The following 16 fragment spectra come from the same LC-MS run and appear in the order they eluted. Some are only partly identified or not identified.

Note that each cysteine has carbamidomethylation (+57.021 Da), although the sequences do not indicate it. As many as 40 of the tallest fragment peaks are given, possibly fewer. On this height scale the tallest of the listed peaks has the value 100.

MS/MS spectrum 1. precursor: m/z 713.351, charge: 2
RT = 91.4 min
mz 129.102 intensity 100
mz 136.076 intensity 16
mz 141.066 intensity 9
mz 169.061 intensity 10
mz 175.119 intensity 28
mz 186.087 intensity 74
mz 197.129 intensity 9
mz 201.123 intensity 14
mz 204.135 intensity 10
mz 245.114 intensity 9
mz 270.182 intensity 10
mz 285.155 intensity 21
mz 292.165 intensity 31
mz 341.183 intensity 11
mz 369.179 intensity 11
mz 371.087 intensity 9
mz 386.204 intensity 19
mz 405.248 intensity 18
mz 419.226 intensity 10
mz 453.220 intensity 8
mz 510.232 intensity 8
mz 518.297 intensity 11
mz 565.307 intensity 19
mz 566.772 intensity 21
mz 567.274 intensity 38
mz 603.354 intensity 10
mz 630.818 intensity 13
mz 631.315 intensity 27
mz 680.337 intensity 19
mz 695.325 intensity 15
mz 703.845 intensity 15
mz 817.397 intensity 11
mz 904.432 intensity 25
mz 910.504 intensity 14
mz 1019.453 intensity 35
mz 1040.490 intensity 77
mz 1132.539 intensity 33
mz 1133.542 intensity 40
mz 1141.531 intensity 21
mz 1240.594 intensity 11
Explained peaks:
136.08 Imm-Y
175.12 y1
292.17 b2
405.25 b3
510.23 y8++
565.31 y4
566.77 y9++
567.27 y9++ isotope
630.82 y10++
631.32 y10++ isotope
680.34 y5
703.85 prec-NH3++
817.40 y6
904.43 y7
1019.45 y8
1132.54 y9
1133.54 y9 isotope
Match: YKIDSHDYQVR via the M+2 peak
Posterior probability: 0.90
Modified residues: none; Molecular formula: C63H94N18O20; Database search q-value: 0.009; Precursor neutral mass: 1424.687 Da (M+2 peak); Residues whose order the peaks leave open: Y8-V10

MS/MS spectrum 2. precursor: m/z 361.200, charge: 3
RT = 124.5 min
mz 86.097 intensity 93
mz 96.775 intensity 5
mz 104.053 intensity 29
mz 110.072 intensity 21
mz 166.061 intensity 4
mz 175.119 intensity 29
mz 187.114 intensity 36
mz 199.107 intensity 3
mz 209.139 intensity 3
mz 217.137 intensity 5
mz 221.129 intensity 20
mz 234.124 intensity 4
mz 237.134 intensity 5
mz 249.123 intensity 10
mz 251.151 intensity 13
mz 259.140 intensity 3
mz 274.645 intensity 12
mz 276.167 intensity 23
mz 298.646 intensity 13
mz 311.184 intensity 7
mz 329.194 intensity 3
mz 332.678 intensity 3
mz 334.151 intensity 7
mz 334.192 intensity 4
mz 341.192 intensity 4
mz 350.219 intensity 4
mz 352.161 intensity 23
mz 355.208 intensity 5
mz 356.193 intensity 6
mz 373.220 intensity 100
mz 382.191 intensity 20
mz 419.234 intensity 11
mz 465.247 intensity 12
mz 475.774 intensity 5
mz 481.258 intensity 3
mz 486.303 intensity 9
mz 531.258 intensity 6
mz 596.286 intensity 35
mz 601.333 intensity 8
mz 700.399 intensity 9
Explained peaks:
86.10 Imm-L/I
104.05 Imm-M
110.07 Imm-H
187.11 y3++
209.14 int. HV-CO
217.14 a2
237.13 int. HV
251.15 int. LH
259.14 y2-NH3
276.17 y2
298.65 b5++
350.22 int. LHV
352.16 int. HVD
355.21 y3-H2O
356.19 y3-NH3
373.22 y3
382.19 b3
419.23 y7++
465.25 int. LHVD
475.77 y8++
481.26 b4
486.30 y4
596.29 b5
601.33 y5
700.40 y6
Match: MLHVDLPSR[Methyl]
Posterior probability: 0.50
Precursor neutral mass: 1080.578 Da

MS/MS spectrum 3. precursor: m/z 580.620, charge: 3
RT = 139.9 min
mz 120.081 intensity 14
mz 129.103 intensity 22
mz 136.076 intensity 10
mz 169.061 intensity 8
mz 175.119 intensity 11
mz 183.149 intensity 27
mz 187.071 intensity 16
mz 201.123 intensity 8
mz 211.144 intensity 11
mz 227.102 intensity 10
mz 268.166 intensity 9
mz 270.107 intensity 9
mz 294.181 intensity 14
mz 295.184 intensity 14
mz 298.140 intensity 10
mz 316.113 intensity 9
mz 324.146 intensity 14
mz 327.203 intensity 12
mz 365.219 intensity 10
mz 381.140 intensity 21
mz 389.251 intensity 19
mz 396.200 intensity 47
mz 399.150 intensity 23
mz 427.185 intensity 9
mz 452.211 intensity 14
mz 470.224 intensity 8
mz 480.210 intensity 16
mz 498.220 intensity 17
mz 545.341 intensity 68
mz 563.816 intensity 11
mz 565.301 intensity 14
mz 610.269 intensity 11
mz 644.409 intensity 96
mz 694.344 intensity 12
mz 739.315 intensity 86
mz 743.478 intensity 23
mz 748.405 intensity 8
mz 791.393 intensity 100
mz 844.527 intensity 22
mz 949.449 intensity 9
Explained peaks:
120.08 Imm-F
129.10 y1-H2O
201.12 y2-NH3
298.14 int. GE[Methyl]P
324.15 b2
365.22 y3
396.20 y7++
427.19 int. PEAE
452.21 b3
565.30 y5
694.34 y6
739.32 b6
791.39 y7
949.45 b8
Match: HWQSGE[Methyl]PLPEAEFAK
Posterior probability: 0.70
Precursor neutral mass: 1738.838 Da

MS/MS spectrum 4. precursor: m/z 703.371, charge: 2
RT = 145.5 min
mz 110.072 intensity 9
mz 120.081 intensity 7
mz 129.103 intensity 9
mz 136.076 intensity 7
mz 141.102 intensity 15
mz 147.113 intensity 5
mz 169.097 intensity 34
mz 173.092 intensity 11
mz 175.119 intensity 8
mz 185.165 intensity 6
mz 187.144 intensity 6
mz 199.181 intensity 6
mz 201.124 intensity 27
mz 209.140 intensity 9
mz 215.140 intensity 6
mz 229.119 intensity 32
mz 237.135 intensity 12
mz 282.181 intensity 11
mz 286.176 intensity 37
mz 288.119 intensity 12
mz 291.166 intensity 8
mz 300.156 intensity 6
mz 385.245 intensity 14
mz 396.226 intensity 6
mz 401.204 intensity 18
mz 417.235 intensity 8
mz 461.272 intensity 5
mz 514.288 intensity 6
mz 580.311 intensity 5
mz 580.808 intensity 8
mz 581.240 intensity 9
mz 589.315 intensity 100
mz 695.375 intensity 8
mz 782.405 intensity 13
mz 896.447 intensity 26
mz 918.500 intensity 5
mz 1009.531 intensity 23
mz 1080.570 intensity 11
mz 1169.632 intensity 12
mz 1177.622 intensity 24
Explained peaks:
120.08 Imm-F
129.10 y1-H2O
141.10 int. PA-CO
147.11 y1
169.10 int. PA
201.12 a2
229.12 b2
282.18 int. PAL
291.17 y3
396.23 int. PALN
461.27 y5
580.31 y12-H2O++
580.81 y12-H2O++ isotope
589.32 y12++
695.38 y7
782.41 y8
896.45 y9
1009.53 y10
1080.57 y11
1177.62 y12
Match: VEPALNSSFGLGSK
Posterior probability: 0.99
Modified residues: none; Molecular formula: C62H100N16O21; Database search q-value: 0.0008; Precursor neutral mass: 1404.727 Da; Termini: one end was not made by the enzyme; Residues whose order the peaks leave open: V1-E2, S8-F9, G10-L11, G12-S13

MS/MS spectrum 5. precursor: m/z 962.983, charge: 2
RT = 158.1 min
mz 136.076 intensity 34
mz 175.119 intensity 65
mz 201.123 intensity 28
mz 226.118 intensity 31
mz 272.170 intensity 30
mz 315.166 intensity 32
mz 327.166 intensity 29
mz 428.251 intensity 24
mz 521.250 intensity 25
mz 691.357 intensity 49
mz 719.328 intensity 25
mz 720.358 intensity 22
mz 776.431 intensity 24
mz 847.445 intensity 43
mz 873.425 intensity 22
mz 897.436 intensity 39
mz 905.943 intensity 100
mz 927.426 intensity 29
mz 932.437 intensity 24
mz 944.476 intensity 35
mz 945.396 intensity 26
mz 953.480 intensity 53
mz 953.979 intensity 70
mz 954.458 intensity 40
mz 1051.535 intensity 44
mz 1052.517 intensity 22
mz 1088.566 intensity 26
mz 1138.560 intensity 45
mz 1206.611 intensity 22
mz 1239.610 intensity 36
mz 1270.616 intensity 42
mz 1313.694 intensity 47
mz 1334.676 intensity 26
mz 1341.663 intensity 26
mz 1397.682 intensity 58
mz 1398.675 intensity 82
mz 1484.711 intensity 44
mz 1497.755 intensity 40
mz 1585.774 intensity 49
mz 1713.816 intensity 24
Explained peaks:
175.12 y1
201.12 int. LS
226.12 int. PQ
327.17 int. PQT
521.25 y4
691.36 y6
847.45 y8
873.43 b9
897.44 y18-NH3++
905.94 y18++
953.48 prec-H2O++
953.98 prec-NH3++
1051.54 y10
1138.56 y11
1239.61 y12
1397.68 y14
1398.68 y14 isotope
1484.71 y15
1585.77 y16
1713.82 y17
Match: LPQTSGTTSGFGVGLSVCR via the M+1 peak
Posterior probability: 0.99
Modified residues: only the fixed ones; Molecular formula: C81H134N24O28S; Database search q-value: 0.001; Precursor neutral mass: 1923.951 Da (M+1 peak); Residues whose order the peaks leave open: G6-T7, G10-F11, G12-V13, G14-L15, S16-C18

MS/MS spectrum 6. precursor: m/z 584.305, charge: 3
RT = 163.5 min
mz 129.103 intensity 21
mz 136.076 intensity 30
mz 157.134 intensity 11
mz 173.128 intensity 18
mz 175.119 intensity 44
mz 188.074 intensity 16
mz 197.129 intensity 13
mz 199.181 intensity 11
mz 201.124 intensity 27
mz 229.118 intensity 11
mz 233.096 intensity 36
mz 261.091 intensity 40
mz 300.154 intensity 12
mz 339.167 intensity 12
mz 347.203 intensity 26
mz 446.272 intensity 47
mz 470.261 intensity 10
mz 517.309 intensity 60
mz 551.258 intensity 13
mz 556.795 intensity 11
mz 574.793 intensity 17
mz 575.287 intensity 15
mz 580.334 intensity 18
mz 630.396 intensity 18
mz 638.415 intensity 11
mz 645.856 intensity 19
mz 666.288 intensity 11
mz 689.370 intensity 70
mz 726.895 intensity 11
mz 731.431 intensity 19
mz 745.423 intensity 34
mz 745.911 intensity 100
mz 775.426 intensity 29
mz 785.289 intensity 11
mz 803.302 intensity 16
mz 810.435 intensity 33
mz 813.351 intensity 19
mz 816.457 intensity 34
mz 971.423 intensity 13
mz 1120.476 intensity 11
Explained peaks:
175.12 y1
300.15 int. IAD
347.20 y3
446.27 y4
517.31 y5
630.40 y6
745.42 y7
816.46 y8
Match: SGETEDVTIADLAVATR via the M+3 peak
Posterior probability: 0.90
Modified residues: none; Molecular formula: C72H122N20O30; Precursor neutral mass: 1749.893 Da (M+3 peak); Residues whose order the peaks leave open: S1-I9, A15-T16

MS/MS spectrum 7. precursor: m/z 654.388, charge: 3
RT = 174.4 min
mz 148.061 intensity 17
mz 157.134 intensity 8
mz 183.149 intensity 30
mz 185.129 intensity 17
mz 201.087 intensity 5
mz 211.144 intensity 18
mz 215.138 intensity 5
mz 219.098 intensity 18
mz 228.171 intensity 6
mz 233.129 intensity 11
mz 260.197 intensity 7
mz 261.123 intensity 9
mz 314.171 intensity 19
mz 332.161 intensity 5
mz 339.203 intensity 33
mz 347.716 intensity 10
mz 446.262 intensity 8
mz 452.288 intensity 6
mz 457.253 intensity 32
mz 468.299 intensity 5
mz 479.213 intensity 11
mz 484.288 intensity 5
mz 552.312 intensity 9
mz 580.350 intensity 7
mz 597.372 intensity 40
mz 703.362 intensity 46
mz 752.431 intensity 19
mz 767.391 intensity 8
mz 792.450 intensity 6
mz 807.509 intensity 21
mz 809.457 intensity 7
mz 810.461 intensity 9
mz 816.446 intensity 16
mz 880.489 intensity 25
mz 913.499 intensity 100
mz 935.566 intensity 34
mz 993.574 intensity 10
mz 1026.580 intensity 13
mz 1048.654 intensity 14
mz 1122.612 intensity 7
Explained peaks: nothing assigned
Match: no confident match
Precursor neutral mass: 1960.142 Da

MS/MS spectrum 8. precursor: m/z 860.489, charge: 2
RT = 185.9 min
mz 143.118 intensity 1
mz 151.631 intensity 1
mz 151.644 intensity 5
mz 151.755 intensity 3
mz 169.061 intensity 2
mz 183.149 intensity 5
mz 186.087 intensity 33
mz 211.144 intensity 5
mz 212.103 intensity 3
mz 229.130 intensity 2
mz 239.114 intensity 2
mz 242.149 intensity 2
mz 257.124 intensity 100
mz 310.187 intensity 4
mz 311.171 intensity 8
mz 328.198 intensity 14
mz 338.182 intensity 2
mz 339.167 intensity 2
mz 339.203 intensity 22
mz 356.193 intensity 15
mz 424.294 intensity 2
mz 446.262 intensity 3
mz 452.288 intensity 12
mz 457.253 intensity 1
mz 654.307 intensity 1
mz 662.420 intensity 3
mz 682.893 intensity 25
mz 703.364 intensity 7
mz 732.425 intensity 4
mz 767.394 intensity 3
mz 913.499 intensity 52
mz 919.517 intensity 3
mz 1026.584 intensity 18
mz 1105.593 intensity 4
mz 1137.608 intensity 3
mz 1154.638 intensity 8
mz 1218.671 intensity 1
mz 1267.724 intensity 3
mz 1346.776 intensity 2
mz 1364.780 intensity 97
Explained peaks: nothing assigned
Match: not identified
Precursor neutral mass: 1718.963 Da

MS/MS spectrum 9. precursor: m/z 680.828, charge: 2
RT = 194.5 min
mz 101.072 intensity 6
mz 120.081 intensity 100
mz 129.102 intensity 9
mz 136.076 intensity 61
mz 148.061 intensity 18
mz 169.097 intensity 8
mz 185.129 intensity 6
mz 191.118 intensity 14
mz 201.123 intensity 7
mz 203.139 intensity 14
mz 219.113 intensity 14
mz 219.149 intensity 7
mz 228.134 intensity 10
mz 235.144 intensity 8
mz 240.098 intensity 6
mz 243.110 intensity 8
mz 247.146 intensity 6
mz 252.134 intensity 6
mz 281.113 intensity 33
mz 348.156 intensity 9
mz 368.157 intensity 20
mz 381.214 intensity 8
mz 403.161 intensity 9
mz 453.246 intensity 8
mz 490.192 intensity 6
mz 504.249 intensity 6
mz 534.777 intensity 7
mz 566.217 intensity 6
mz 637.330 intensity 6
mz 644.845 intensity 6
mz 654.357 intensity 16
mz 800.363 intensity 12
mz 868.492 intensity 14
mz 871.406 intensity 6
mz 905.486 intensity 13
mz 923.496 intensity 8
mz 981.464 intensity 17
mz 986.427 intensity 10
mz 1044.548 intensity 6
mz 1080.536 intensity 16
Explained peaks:
120.08 Imm-F
169.10 b2-NH3
281.11 y2
981.46 b9
1080.54 b10
Match: GKETFFDGVVFD
Posterior probability: 0.50
Precursor neutral mass: 1359.641 Da

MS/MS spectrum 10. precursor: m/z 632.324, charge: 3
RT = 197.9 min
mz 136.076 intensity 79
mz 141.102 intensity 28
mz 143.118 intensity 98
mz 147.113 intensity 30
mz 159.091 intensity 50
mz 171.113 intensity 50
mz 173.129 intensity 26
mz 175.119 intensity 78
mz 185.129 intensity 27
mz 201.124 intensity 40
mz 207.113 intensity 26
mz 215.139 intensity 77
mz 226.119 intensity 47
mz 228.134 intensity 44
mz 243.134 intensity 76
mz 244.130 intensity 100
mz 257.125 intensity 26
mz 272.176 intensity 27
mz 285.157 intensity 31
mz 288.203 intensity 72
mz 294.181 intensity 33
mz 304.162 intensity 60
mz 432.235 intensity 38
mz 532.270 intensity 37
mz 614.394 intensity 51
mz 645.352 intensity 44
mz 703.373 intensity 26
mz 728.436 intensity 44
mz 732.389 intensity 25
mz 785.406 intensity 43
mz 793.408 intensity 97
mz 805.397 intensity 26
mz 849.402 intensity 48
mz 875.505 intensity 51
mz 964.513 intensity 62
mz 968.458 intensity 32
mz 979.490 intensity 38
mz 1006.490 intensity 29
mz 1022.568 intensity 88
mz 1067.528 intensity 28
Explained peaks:
159.09 Imm-W
175.12 y1
228.13 b2
432.24 y3
645.35 y5
785.41 y7-CH4SO
849.40 y7
Match: VQTPWFGAGVGM[Oxidation]NVAWR via the M+3 peak
Posterior probability: 0.70
Precursor neutral mass: 1893.950 Da (M+3 peak)

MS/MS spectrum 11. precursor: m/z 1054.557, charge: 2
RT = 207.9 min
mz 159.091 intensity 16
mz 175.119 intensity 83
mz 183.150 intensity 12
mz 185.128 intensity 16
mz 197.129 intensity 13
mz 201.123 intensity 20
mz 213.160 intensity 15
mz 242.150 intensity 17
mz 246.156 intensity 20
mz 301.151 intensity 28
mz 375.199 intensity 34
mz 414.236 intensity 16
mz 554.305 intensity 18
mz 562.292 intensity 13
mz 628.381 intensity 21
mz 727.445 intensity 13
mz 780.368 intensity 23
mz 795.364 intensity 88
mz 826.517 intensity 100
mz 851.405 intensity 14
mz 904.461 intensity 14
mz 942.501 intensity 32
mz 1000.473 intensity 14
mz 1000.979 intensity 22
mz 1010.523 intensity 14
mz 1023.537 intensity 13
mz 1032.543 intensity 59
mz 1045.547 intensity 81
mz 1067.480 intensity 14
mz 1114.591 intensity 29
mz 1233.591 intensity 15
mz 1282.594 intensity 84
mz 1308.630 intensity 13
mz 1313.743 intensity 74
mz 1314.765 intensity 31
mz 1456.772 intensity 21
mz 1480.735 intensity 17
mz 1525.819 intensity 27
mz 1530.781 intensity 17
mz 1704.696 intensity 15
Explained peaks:
175.12 y1
185.13 int. AL
197.13 int. VP
201.12 int. LS
242.15 int. QI
246.16 y2
301.15 b3
414.24 b4
628.38 y6
727.45 y7
795.36 b7
826.52 y8
1010.52 y19-NH3++
1045.55 prec-H2O++
1282.59 b12
1313.74 y13
1480.74 b14
1530.78 y15-NH3
Match: ATQIFPDTLSADVVPALTAR and a sodium ion in place of a proton (+21.982 Da), position not fixed by the fragments
Posterior probability: 0.40
Precursor neutral mass: 2107.099 Da

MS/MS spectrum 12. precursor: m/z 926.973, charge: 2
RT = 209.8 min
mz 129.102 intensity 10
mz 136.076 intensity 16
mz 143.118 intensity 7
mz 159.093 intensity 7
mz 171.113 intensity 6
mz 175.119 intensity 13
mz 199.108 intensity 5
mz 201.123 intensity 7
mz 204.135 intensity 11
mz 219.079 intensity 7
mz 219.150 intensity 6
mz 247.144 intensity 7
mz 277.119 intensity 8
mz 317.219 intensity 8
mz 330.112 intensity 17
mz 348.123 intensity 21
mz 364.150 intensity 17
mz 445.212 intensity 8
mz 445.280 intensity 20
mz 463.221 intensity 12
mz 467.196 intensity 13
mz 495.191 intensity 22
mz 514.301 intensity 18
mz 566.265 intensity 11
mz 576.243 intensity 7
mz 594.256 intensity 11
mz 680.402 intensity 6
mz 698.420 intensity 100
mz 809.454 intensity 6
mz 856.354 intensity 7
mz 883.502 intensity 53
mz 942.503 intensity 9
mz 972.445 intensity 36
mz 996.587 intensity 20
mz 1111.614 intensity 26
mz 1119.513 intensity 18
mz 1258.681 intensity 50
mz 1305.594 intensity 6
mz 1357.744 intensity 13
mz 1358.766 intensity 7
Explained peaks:
129.10 y1-H2O
143.12 int. IG-CO
171.11 int. IG
204.14 y2
219.08 b2
219.15 int. FV-CO
247.14 int. FV
277.12 int. EF
317.22 y3
330.11 b3-H2O
348.12 b3
364.15 int. SEF
445.28 y5
463.22 int. SEFV
467.20 a4
495.19 b4
566.27 a5
594.26 b5
698.42 y8
809.45 y9-NH3
856.35 b7
883.50 y10
996.59 y11
1111.61 y12
1258.68 y13
1357.74 y14
Match: MSEFVFN[Deamidated]IGQPGVGALGK via the M+1 peak
Posterior probability: 0.90
Modified residues: deamidation on N7; Molecular formula: C84H130N20O25S; Precursor neutral mass: 1851.931 Da (M+1 peak); Residues whose order the peaks leave open: M1-S2, G9-Q10, P11-V13, G14-A15, G17-K18

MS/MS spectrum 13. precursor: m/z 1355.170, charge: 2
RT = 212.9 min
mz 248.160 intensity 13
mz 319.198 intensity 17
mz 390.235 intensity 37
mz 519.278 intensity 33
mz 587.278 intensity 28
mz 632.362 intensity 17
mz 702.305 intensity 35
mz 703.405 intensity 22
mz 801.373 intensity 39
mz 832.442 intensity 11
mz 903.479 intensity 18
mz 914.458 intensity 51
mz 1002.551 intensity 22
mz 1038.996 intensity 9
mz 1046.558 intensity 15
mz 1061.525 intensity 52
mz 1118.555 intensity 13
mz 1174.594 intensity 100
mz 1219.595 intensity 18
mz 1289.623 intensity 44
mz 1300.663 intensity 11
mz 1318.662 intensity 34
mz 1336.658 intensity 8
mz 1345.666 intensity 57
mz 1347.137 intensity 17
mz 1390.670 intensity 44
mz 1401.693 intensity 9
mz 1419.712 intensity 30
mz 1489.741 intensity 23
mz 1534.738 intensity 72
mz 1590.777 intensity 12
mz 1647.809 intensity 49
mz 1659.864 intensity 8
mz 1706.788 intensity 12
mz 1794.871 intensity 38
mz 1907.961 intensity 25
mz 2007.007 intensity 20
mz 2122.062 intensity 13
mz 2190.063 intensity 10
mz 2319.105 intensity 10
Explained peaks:
248.16 y2
319.20 y3
390.24 y4
519.28 y5
587.28 b6
632.36 y6
702.31 b7
703.41 y7
801.37 b8
832.44 y8
903.48 y9
914.46 b9
1002.55 y10
1039.00 b21++
1061.53 b10
1118.56 b11
1174.59 y12
1219.60 b12
1289.62 y13
1300.66 b13-H2O
1318.66 b13
1345.67 prec-H2O++
1390.67 y14
1401.69 b14-H2O
1419.71 b14
1489.74 y15
1534.74 b15
1590.78 y16
1647.81 y17
1706.79 b17
1794.87 y18
1907.96 y19
2122.06 y21
2190.06 b22
2319.11 b23
Match: KQTGGDDVLFGTVTN[Deamidated]GDVAEAIEAATK via the M+1 peak
Posterior probability: 0.90
Modified residues: deamidation on N15; Molecular formula: C115H186N30O45; Precursor neutral mass: 2708.325 Da (M+1 peak); Residues whose order the peaks leave open: K1-D6, G16-D17, T26-K27

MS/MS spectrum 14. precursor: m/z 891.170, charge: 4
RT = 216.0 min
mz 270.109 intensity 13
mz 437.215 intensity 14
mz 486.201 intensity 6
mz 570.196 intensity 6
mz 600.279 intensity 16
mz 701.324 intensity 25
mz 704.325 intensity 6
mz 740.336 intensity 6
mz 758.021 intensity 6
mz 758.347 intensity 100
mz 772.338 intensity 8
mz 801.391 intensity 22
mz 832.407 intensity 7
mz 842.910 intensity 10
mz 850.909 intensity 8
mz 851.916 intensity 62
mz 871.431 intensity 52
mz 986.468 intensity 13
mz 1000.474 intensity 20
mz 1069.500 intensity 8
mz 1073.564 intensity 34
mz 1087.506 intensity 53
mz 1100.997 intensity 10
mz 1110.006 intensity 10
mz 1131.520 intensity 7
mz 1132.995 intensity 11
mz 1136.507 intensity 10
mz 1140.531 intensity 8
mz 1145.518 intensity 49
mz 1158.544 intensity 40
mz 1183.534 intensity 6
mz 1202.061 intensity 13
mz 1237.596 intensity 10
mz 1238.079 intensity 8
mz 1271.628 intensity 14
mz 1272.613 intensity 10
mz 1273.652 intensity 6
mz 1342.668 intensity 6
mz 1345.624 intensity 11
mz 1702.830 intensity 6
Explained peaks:
270.11 int. PGD
437.22 y3
600.28 y4
701.32 y5
740.34 y6-H2O
758.35 y6
986.47 y8
Match: MKDAAIAIANDRN[Deamidated]GITPGDCSALMSEVGTYFDR via the M+1 peak
Posterior probability: 0.50
Not ruled out: MKDAAIAIAN[Deamidated]DRNGITPGDCSALMSEVGTYFDR via the M+1 peak [0.10]
Precursor neutral mass: 3560.651 Da (M+1 peak)

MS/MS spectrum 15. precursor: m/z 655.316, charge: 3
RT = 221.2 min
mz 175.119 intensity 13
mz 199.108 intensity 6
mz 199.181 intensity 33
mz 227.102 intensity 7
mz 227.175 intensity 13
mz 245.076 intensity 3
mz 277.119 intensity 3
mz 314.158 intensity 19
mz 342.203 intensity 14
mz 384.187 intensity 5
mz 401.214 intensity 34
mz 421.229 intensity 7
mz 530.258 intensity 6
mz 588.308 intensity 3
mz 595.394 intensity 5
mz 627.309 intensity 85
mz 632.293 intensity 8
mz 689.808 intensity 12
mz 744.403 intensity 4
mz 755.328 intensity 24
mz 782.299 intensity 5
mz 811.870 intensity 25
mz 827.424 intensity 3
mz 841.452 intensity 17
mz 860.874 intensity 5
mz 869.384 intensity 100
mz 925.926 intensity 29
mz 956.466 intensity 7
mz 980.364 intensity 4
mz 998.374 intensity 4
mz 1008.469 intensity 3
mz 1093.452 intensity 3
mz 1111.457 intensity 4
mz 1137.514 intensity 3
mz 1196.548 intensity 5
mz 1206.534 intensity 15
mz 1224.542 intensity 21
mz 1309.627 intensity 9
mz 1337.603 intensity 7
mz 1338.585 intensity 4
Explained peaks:
175.12 y1
199.11 int. PE-CO
199.18 a2
227.10 int. PE
227.18 b2
245.08 int. DE
314.16 y5++
342.20 b3
384.19 y3-NH3
401.21 y3
530.26 y4
627.31 y5
689.81 y12++
755.33 y13++
811.87 y14++
827.42 y7
860.87 y15-NH3++
869.38 y15++
925.93 y16++
956.47 y8
1008.47 b9
1137.51 b10
1196.55 a11
1206.53 b11-H2O
1224.54 b11
Match: ILDLMDAVDESIPEPER with a sodium ion in place of a proton (+21.982 Da); the site is not settled
Posterior probability: 0.90
Precursor neutral mass: 1962.926 Da

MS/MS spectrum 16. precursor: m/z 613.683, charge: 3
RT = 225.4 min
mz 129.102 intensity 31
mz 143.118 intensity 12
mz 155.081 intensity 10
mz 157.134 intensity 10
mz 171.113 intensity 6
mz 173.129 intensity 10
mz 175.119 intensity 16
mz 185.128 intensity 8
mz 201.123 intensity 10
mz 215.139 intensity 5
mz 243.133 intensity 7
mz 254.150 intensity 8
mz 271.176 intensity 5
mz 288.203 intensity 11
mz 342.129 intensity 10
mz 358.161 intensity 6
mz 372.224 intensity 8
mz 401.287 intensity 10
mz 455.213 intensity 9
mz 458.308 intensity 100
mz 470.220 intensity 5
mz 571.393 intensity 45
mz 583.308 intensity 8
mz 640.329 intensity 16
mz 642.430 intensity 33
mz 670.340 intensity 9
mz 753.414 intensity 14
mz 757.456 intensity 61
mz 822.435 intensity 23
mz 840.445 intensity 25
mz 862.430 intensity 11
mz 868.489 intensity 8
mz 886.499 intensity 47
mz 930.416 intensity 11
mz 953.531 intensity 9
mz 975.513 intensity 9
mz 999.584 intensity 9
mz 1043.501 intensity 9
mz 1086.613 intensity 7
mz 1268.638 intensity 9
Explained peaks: nothing assigned
Match: unknown
Precursor neutral mass: 1838.027 Da

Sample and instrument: The peptides come from proteins digested with trypsin. Setup: Q Exactive, HCD.